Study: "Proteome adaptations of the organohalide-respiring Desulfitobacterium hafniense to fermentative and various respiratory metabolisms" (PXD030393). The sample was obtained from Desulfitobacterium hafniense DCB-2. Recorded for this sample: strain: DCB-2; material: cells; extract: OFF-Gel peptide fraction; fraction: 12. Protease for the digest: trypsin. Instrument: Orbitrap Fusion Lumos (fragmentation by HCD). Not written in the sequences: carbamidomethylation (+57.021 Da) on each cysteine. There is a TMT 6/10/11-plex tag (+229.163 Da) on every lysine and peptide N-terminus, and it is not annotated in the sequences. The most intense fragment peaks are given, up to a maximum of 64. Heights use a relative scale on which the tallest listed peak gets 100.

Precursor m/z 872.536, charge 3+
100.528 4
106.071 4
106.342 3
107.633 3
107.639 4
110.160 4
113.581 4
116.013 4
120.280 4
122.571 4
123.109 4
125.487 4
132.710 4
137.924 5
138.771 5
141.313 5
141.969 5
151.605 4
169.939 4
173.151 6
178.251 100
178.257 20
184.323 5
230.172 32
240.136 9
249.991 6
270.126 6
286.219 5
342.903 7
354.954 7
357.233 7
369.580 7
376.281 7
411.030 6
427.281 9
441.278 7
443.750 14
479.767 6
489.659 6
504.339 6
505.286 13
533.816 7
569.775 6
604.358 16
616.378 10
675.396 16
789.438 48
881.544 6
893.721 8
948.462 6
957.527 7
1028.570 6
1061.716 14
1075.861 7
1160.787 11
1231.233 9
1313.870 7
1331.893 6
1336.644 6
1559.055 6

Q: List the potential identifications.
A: TSSVANPAAASVAVVVKTQK
Probability correct: 99%

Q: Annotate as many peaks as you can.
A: {"789.438": "b6", "230.172": "intact tag", "675.396": "b5", "604.358": "b4", "1061.716": "y5", "505.286": "b3", "1160.787": "y6", "240.136": "int PAA", "957.527": "b8", "376.281": "y1", "1313.870": "y8-NH3", "1028.570": "b9", "504.339": "y2"}

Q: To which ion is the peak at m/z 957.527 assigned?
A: You are looking at b8 at m/z 957.527, which corresponds to the first 8 residues (TSSVANPA), charge 1+.

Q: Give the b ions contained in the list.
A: b3, b4, b5, b6, b8 and b9.